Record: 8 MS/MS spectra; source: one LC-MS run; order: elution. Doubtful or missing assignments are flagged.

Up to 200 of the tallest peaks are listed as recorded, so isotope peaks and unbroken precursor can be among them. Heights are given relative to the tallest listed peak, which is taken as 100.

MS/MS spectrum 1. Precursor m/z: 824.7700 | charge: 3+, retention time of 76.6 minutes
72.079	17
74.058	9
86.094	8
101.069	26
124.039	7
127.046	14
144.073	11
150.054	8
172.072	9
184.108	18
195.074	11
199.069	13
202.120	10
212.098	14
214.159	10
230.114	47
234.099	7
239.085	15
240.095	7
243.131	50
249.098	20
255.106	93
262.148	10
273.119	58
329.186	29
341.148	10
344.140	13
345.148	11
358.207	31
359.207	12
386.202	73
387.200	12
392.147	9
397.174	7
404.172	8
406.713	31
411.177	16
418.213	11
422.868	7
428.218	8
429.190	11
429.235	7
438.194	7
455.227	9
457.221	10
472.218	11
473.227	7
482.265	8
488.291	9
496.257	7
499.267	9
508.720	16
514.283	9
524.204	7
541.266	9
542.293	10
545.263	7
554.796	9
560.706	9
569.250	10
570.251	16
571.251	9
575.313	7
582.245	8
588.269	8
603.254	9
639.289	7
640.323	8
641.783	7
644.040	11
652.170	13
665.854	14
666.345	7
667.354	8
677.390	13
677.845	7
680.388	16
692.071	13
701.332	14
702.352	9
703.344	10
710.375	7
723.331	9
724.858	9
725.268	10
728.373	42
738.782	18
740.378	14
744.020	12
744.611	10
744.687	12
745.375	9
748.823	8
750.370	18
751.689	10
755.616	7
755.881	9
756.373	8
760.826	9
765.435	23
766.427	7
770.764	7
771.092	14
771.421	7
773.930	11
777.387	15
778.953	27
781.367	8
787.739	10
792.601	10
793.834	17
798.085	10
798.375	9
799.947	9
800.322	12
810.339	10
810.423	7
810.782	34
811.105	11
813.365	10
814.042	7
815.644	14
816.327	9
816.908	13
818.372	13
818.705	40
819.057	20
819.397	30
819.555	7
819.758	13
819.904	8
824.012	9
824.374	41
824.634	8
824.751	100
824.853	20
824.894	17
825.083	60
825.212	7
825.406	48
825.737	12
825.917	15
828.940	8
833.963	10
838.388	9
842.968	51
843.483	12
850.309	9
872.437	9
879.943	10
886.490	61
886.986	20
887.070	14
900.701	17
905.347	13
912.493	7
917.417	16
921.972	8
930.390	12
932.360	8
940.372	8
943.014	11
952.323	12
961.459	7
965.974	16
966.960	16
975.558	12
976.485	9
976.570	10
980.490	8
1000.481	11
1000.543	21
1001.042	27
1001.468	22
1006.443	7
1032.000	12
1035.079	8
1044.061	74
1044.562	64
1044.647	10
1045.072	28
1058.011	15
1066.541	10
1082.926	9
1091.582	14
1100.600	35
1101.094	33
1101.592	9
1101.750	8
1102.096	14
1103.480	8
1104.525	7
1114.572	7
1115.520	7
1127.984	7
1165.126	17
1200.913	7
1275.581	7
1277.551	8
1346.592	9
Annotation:
ion	m/z
b2-H2O	255.106
y19^2	1044.061
b3	386.202
y19^2 isotope	1044.562
y16^2	886.490
b2	273.119
y15^2	842.968
y20^2	1100.600
y20^2 isotope	1101.094
a3	358.207
y19^2 2nd isotope	1045.072
y18^2 isotope	1001.042
imm Q	101.069
y18^2	1000.543
y16^2 isotope	886.986
imm V	72.079
b5-H2O	570.251
y12^2	680.388
b8	917.417
y20^2 3rd isotope	1102.096
y20-H2O^2	1091.582
b13-H2O^2	740.378
y9	975.558
a3 isotope	359.207
y15-H2O^2	833.963
y9 isotope	976.570
b4-H2O	455.227
y5-NH3	514.283
b5-H2O isotope	571.251
y20^2 2nd isotope	1101.592
imm L/I	86.094
int LSDL	429.235
Peptide: (+43.01)-TQLSDLSEPVRVEPLPHADVVK
ID confidence: 40%

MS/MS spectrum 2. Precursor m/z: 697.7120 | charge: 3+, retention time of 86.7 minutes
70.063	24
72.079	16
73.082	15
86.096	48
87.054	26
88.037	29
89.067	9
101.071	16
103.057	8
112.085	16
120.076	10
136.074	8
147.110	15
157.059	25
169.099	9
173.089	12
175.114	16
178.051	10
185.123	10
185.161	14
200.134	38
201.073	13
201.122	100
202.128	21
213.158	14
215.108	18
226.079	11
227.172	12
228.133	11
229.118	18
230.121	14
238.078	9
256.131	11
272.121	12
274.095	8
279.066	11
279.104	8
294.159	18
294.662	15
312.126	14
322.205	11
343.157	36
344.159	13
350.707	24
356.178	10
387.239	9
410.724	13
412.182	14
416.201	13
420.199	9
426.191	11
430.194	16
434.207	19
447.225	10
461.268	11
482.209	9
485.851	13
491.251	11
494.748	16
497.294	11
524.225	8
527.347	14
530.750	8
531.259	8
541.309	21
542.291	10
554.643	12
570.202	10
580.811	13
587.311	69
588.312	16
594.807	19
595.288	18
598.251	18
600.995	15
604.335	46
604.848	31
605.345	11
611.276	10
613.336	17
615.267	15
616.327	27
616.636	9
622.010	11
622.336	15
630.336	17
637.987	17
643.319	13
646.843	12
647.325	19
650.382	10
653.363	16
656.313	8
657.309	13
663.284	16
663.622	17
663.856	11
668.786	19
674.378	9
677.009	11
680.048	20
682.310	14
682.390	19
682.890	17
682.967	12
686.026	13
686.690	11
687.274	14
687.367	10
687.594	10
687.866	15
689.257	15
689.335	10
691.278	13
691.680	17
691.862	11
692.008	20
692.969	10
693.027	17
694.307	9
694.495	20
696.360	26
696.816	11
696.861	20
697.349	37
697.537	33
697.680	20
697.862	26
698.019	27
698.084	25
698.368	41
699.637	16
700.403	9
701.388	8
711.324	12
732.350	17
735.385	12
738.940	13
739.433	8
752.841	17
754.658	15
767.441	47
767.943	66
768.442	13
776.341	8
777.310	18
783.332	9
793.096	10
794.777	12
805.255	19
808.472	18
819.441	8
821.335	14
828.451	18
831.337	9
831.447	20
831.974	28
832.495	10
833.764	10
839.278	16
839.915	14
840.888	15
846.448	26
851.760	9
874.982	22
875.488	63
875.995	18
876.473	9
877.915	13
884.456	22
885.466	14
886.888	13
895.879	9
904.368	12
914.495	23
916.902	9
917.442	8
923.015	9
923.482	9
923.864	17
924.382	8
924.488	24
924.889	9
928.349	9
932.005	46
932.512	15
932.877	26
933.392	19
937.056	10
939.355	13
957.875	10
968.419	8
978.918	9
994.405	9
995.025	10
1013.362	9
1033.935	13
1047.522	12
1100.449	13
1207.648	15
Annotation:
ion	m/z
a2	201.122
y5	587.311
y14^2 isotope	767.943
imm L/I	86.096
y14^2	767.441
y17^2	932.005
y11^2	604.335
b3	343.157
imm N	87.054
imm P	70.063
y6^2	350.707
y8	914.495
b8	884.456
y16^2	874.982
a2 isotope	202.128
y12^2	682.390
y5^2	294.159
b2	229.118
b6-NH3	598.251
y12^2 isotope	682.890
b4	430.194
imm R-NH3	112.085
y5 isotope	588.312
imm Q	101.071
imm V	72.079
b6	615.267
y17^2 isotope	932.512
y11	1207.648
b13-NH3^2	687.866
y5^2 isotope	294.662
b8 isotope	885.466
b4-H2O	412.182
y14^2 2nd isotope	768.442
b11-NH3^2	580.811
y13^2	738.940
b3 isotope	344.159
b7-NH3	711.324
b12^2	646.843
b9^2	491.251
b13-H2O^2	687.367
y17-H2O^2	923.015
y6	700.403
y17-NH3^2	923.482
Peptide: DLNSQGLRPPVDVLPS(+27.99)LSR
ID confidence: 45%
Other candidates: DLNSQGLRPPVDVLPSLS(+27.99)R, probability 45%
Same sequence; the site is what is uncertain.

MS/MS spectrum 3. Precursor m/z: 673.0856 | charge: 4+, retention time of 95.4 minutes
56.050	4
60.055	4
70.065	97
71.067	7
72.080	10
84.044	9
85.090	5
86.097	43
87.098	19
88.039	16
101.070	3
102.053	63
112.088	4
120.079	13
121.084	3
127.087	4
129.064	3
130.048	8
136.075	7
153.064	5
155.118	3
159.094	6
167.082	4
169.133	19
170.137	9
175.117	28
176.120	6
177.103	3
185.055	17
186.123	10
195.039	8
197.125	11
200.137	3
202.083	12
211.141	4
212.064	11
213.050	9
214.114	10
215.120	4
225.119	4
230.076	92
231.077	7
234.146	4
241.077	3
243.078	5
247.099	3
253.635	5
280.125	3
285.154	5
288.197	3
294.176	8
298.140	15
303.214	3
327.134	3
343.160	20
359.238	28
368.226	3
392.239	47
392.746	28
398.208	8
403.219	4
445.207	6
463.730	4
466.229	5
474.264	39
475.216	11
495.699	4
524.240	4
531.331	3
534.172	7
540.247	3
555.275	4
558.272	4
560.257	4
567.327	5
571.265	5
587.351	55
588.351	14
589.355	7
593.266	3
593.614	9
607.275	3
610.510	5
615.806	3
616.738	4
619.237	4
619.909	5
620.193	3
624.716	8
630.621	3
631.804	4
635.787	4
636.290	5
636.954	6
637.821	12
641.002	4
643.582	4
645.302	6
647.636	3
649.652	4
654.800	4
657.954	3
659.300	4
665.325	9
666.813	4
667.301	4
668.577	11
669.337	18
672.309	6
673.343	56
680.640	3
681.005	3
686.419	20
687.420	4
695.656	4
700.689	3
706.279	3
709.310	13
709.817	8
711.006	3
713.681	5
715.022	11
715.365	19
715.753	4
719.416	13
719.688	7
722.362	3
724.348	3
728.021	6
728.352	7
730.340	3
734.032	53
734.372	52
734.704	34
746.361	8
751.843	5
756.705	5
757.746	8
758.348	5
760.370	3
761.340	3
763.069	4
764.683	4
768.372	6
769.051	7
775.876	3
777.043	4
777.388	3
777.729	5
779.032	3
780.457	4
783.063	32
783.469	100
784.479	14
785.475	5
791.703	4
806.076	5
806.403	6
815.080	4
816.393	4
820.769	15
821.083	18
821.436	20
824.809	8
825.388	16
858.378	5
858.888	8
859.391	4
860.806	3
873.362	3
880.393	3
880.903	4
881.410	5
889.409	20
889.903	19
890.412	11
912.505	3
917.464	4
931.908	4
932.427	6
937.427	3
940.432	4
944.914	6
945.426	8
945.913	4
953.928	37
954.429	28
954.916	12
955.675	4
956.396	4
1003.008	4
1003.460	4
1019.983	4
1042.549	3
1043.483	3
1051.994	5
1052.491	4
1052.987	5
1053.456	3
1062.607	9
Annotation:
ion	m/z
y7	783.469
imm P	70.065
b2	230.076
imm E	102.053
y5	587.351
y20^3	734.032
y20^3 isotope	734.372
y7^2	392.239
imm L/I	86.097
y4	474.264
b17^2	953.928
y20^3 2nd isotope	734.704
y21^3	783.063
b17^2 isotope	954.429
y1	175.117
y3	359.238
b16^2	889.409
y6	686.419
b3	343.160
b16^2 isotope	889.903
a1	88.039
y22^3	820.769
y5 isotope	588.351
y7 isotope	784.479
imm F	120.079
a2	202.083
parent-H2O^4	668.577
y19^3	715.022
b2-H2O	212.064
imm V	72.080
imm E-H2O	84.044
b2-NH3	213.050
y5^2	294.176
imm P isotope	71.067
b2 isotope	231.077
y5 2nd isotope	589.355
b17-H2O^2	944.914
y1 isotope	176.120
b19^2 2nd isotope	1052.987
b16-NH3^2 isotope	881.410
b19^2	1051.994
b14-NH3^2	751.843
b19^2 isotope	1052.491
y6 isotope	687.420
b16-NH3^2	880.903
y17^3	649.652
b14^2	760.370
y8	912.505
b19-NH3^2	1043.483
b16-H2O^2	880.393
y2	288.197
imm F isotope	121.084
Peptide: DNLFGPVGDRPITVEEEPVLDAIR with a calcium ion in place of two protons (+37.947 Da); the site is not settled
ID confidence: 40%

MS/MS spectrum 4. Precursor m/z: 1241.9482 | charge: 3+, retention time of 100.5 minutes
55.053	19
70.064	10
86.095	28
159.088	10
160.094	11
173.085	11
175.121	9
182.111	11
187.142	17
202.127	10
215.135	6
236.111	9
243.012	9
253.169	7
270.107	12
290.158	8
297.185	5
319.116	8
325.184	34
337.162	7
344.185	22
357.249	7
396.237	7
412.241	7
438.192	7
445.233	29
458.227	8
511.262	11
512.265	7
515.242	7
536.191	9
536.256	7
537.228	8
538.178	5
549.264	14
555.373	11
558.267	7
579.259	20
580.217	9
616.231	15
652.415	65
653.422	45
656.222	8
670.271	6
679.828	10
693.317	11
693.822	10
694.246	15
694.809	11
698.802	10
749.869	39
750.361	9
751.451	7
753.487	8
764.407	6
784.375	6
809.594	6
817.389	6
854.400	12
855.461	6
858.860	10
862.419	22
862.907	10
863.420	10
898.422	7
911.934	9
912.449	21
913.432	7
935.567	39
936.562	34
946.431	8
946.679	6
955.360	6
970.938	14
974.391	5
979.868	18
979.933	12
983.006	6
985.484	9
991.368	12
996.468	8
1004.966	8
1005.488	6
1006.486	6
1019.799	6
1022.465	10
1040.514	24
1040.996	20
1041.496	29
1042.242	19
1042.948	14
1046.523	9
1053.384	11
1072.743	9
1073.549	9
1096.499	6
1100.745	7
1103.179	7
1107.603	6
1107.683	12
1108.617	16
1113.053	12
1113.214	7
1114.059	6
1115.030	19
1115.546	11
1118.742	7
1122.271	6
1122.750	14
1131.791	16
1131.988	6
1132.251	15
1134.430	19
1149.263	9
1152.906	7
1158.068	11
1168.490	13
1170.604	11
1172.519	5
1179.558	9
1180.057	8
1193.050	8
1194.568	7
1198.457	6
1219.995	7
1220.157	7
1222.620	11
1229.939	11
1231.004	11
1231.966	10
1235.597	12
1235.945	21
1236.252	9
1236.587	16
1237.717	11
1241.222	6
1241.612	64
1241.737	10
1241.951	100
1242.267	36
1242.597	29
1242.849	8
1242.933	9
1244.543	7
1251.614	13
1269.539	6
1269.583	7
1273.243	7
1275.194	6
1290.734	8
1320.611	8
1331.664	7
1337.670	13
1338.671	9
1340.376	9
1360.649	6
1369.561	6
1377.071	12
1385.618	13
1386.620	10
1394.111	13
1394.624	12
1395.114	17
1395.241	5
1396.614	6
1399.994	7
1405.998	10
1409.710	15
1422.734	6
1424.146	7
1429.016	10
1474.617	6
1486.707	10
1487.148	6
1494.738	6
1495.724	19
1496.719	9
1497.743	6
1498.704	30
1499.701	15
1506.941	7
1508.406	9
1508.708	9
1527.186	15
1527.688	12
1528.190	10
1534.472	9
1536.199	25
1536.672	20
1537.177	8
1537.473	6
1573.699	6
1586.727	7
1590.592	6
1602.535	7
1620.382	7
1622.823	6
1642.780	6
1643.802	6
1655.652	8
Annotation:
ion	m/z
y6	652.415
y6 isotope	653.422
y9	935.567
b15^2	749.869
y9 isotope	936.562
b15	1498.704
b4	445.233
imm L/I	86.095
b20^2	1040.514
b17^2	862.419
b12^2	579.259
y15	1495.724
b27^2 2nd isotope	1395.114
b15 isotope	1499.701
b30-NH3^2	1527.186
b27^2	1394.111
b14	1385.618
y13	1337.670
b27^2 isotope	1394.624
b30-NH3^2 isotope	1527.688
parent-NH3^3	1235.597
int GDP	270.107
b14^2	693.317
y12	1222.620
imm P	70.064
b14^2 isotope	693.822
b30-NH3^2 2nd isotope	1528.190
b14 isotope	1386.620
b18^2	911.934
y15 isotope	1496.719
y1	175.121
y13 isotope	1338.671
b9	946.431
b19-NH3^2	996.468
b3-H2O	290.158
y25^2	1331.664
y16	1642.780
y29^2	1497.743
y11	1107.603
Peptide: HAVHPGESMGGPVELPQVWAFSADDGDPSVPGPILR with an M+2 precursor
ID confidence: 65%
Other candidates: HAVHPGESMGGPVELPQ(+0.98)VWAFSADDGDPSVPGPILR with an M+1 precursor, probability 25%
The 1 Da shift has two readings: isotope or deamidation.

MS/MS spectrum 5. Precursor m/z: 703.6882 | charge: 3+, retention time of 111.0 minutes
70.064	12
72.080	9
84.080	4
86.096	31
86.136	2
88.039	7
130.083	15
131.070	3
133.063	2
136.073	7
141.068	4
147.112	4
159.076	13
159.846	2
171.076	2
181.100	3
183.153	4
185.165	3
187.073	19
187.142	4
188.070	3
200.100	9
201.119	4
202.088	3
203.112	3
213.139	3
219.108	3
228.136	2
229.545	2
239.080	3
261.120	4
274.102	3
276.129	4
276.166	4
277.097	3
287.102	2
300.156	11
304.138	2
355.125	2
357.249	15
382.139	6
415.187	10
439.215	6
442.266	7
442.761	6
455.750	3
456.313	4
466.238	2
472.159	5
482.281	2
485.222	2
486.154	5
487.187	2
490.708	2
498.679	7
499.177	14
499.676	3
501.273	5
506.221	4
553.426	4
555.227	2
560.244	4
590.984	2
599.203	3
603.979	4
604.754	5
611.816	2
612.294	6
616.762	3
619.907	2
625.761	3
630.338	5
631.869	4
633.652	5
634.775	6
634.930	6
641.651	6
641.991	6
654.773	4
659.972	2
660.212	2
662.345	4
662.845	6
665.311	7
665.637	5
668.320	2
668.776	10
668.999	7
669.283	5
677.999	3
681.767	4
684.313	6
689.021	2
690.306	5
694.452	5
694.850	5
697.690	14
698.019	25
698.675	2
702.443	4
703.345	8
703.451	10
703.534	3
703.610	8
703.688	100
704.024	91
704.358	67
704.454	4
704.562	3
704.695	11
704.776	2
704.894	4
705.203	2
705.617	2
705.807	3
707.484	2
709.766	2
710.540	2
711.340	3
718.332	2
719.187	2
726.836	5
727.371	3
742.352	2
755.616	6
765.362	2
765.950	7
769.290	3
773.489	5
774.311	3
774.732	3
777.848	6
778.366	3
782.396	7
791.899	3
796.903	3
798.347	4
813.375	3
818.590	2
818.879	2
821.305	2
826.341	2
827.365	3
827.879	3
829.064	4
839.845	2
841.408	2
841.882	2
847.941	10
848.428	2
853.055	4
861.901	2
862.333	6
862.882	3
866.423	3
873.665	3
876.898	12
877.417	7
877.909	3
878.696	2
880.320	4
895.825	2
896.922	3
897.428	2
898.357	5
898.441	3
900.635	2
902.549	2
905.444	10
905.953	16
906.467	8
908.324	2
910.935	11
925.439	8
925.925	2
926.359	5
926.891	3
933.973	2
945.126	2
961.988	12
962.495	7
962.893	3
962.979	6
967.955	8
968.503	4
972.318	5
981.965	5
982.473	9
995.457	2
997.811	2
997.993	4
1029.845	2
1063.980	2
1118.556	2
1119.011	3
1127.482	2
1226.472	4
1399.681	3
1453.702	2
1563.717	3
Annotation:
ion	m/z
parent^3	703.688
parent^3 isotope	704.024
parent^3 2nd isotope	704.358
imm L/I	86.096
parent-NH3^3	698.019
b2	187.073
y16^2 isotope	905.953
y1-NH3	130.083
y3	357.249
parent-H2O^3	697.690
a2	159.076
y17^2	961.988
imm P	70.064
parent^3 3rd isotope	704.695
b3	300.156
b4	415.187
y16^2	905.444
y15^2	847.941
imm V	72.080
a1	88.039
y17^2 isotope	962.495
y14-H2O^2	782.396
y8-NH3^2	442.761
y12^2 isotope	662.845
y7	773.489
y4	456.313
y1	147.112
y12^2	662.345
imm K-NH3	84.080
y16-NH3^2	896.922
y16-NH3^2 isotope	897.428
Peptide: DALDIEEGDLVQAFVVPIK plus a calcium ion in place of two protons (+37.947 Da), site not determined
ID confidence: 40%

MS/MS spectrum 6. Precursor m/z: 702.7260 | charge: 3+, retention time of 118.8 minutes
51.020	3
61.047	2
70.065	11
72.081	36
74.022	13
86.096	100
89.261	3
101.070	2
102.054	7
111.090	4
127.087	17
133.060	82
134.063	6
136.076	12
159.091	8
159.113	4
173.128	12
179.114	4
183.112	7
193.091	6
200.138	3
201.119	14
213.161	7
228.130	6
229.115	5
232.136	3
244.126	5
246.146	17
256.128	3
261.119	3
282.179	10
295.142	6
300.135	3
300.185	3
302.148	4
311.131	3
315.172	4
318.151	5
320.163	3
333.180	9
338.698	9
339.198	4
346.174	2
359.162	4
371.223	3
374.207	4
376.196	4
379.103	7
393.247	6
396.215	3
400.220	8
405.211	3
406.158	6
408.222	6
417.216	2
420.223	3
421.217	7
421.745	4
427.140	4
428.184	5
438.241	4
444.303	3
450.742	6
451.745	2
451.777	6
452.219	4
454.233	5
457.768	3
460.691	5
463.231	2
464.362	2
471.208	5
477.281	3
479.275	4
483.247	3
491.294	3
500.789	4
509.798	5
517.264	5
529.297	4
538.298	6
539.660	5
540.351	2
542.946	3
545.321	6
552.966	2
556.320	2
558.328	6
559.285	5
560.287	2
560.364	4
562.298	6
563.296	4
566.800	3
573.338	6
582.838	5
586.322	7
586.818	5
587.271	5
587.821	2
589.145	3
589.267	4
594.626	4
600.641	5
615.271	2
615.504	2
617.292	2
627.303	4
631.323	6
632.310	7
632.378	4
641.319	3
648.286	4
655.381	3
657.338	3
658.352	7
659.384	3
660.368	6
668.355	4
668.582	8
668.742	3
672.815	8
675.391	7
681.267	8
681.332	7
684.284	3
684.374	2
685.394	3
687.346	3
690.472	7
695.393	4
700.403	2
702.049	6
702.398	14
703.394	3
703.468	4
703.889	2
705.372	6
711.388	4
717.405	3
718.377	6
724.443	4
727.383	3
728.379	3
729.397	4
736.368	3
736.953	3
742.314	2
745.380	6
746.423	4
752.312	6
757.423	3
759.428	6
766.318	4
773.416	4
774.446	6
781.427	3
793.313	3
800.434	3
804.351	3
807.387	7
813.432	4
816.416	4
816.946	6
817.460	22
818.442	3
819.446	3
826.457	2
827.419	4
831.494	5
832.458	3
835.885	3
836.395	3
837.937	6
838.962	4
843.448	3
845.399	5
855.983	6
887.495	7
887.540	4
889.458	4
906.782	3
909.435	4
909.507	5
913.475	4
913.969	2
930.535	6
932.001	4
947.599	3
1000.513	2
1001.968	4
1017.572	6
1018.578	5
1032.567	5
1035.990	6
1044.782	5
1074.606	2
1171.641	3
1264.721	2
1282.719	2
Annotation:
ion	m/z
imm L/I	86.096
y1	133.060
imm V	72.081
b8	817.460
y2	246.146
imm Y	136.076
imm P	70.065
y3	333.180
b8-H2O^2	400.220
int LV	213.161
b12^2	586.322
b6-NH3	658.352
b17^2	887.495
b6	675.391
y1 isotope	134.063
y5	545.321
b10	1017.572
b9	930.535
b5	562.298
b12^2 isotope	586.818
b3	244.126
b10 isotope	1018.578
y9	1032.567
y2-NH3	229.115
y3-H2O	315.172
b7	746.423
b11-NH3^2	529.297
a2	159.113
b7-NH3	729.397
int PYL	374.207
int GFK(+43.01)	376.196
b5 isotope	563.296
b8-NH3	800.434
b15^2	781.427
b12	1171.641
y6	659.384
int PYLNLV	700.403
b11	1074.606
int SGFK(+43.01)	463.231
Peptide: VSGFK(+43.01)IAAISGPYLNLVSLN
ID confidence: 55%
Other candidates: (+43.01)-VSGFKIAAISGPYLNLVSLN, probability 30%
Same sequence; the site is what is uncertain.

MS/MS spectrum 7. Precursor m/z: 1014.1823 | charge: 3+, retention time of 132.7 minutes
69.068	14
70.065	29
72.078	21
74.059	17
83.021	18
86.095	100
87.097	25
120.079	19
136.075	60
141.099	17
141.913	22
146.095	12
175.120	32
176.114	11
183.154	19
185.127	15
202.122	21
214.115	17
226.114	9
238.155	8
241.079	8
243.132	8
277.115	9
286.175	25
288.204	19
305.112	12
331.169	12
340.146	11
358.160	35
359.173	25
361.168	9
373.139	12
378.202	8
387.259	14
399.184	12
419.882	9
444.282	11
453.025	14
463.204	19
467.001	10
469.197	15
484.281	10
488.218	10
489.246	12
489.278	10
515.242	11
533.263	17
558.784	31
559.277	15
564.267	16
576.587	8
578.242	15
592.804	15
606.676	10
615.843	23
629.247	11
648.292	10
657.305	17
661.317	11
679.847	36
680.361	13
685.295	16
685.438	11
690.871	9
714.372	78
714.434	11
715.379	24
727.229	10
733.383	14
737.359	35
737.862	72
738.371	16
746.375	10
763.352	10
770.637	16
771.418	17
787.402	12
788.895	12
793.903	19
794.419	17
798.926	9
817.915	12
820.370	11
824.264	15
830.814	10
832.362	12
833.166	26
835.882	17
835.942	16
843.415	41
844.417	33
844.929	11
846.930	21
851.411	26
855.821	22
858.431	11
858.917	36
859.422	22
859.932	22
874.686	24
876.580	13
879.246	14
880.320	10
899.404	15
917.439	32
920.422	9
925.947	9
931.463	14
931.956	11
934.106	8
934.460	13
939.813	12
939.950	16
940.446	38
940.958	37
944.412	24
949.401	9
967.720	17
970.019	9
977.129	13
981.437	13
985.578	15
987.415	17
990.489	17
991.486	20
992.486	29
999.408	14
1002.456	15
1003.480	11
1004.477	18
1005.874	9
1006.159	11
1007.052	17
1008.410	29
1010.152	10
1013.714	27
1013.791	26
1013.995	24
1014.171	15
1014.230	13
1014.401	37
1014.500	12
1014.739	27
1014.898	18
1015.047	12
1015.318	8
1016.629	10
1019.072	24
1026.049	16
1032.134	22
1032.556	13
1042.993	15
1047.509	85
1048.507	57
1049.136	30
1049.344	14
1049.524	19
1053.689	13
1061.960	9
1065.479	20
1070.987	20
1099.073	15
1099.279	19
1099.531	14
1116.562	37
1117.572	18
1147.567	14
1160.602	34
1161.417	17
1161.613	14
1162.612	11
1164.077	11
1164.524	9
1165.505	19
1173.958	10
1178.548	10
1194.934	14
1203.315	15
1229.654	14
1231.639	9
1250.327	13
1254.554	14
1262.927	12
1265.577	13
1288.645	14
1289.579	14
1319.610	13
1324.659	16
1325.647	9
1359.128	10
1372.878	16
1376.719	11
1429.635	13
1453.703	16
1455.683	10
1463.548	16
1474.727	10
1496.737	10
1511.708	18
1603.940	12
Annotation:
ion	m/z
imm L/I	86.095
y9	1047.509
y6	714.372
b13^2 isotope	737.862
imm Y	136.075
y9 isotope	1048.507
y7	843.415
b16^2 isotope	940.446
b10	1116.562
b12^2	679.847
int LED	358.160
b13^2	737.359
y10	1160.602
y7 isotope	844.417
y1	175.120
b10^2	558.784
y8 2nd isotope	992.486
imm P	70.065
int LTA	286.175
y6 isotope	715.379
imm V	72.078
y8 isotope	991.486
b14^2	793.903
imm F	120.079
y2	288.204
b9 isotope	1004.477
b10 isotope	1117.572
imm T	74.059
y8	990.489
b16^2	939.950
b16-NH3^2	931.463
b10-NH3	1099.531
y10 isotope	1161.613
b11	1229.654
int PDLTAY	661.317
y10 2nd isotope	1162.612
b15^2	858.431
b16-NH3^2 isotope	931.956
y9-H2O^2	515.242
b9	1003.480
int LED-H2O	340.146
b13-H2O	1455.683
y4-H2O	484.281
Peptide: RPDLTAYDAILEDIEYLGFEPDDVIR with an M+2 precursor
ID confidence: 90%

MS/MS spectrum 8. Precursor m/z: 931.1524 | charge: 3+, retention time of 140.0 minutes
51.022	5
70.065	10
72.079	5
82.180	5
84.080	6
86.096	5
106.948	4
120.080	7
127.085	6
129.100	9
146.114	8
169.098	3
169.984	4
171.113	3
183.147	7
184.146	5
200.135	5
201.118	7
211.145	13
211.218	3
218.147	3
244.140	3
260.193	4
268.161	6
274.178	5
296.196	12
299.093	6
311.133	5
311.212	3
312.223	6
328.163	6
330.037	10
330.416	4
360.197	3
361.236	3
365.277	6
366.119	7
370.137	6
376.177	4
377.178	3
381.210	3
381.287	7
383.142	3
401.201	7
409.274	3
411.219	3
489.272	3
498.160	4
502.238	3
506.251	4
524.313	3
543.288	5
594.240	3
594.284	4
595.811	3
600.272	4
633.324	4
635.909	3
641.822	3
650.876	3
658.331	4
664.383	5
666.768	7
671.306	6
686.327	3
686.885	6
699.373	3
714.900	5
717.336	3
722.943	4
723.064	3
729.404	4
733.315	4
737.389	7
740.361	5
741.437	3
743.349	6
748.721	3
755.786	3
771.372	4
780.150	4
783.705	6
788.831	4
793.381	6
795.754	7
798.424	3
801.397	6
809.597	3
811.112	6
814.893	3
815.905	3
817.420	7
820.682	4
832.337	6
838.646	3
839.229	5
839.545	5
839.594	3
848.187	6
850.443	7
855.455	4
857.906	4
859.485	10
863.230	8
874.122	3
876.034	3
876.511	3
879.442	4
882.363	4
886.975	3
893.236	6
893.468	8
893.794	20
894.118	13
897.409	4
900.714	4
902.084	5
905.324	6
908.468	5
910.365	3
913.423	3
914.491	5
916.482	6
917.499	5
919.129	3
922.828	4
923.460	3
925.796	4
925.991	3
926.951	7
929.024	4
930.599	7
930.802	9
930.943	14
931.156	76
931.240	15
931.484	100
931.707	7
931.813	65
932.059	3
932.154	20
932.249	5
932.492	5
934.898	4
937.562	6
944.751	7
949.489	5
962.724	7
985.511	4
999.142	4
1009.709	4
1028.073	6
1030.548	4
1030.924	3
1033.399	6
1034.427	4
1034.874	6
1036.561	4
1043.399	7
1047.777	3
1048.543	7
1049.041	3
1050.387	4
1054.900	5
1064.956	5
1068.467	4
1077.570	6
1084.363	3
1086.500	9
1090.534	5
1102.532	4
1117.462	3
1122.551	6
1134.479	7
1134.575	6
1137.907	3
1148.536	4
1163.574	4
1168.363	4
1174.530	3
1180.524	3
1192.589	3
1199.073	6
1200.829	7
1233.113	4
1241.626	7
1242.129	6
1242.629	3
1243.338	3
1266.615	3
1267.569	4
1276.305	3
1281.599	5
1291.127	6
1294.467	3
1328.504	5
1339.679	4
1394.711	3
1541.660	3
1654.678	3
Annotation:
ion	m/z
parent^3 isotope	931.484
parent^3	931.156
parent^3 2nd isotope	931.813
parent^3 3rd isotope	932.154
b2	211.145
imm P	70.065
y25^2	1241.626
a4	381.287
y21^2	1048.543
y8	850.443
a2	183.147
y23^2	1134.575
y15^2	793.381
imm K-NH3	84.080
y25^2 isotope	1242.129
imm V	72.079
y9	949.489
imm L/I	86.096
y25-NH3^2	1233.113
b11	1036.561
y27^2	1339.679
y2	260.193
y10-H2O	1030.548
y21^2 isotope	1049.041
y25^2 2nd isotope	1242.629
b5	524.313
b4	409.274
Peptide: IPVVDDGGALVGIATLDDVVATTGEMLK plus a sodium ion in place of a proton (+21.982 Da), site not determined
ID confidence: 30%

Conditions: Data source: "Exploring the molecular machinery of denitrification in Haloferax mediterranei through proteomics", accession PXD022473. The biological source of the sample is Haloferax mediterranei ATCC 33500. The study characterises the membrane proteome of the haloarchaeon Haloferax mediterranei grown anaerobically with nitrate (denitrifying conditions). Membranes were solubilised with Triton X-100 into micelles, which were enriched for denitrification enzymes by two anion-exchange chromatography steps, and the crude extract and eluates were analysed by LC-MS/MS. Membrane pellet solubilised with Triton X-100, enriched by DEAE-Sepharose then Q-Sepharose; TCA precipitation, reduction, alkylation, trypsin in-solution digestion, C18 desalting; Agilent 1290 LC with AdvanceBio peptide mapping column, 6550 QTOF, positive ESI, Auto MS/MS top 20. The digest was prepared with trypsin. The method of fragmentation was CID.